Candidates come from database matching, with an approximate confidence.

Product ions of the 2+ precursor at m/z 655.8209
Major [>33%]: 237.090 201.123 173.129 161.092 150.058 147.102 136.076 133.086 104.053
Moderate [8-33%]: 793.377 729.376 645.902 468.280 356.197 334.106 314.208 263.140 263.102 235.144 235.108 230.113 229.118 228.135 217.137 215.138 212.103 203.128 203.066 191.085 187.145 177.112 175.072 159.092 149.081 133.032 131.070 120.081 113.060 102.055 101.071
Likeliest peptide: TVITATQMLDSM
Reliability: 70%
Other candidates: anything else (prob. 30%)
Peak identities:
| m/z | ion |
|---|---|
| 101.071 | Imm-Q |
| 104.053 | Imm-M |
| 150.058 | y1 |
| 173.129 | a2 |
| 175.072 | internal-DS-28 |
| 187.145 | internal-IT-28 |
| 201.123 | b2 |
| 203.066 | internal-DS |
| 212.103 | internal-TQ-18 |
| 215.138 | internal-IT |
| 229.118 | internal-LD |
| 230.113 | internal-TQ |
| 237.090 | y2 |
| 314.208 | b3 |
| 334.106 | y3-18 |
| 468.280 | b5-18 |

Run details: Proteins were subjected to digestion with trypsin. Spectra were acquired by HCD fragmentation; the instrument was Q Exactive HF.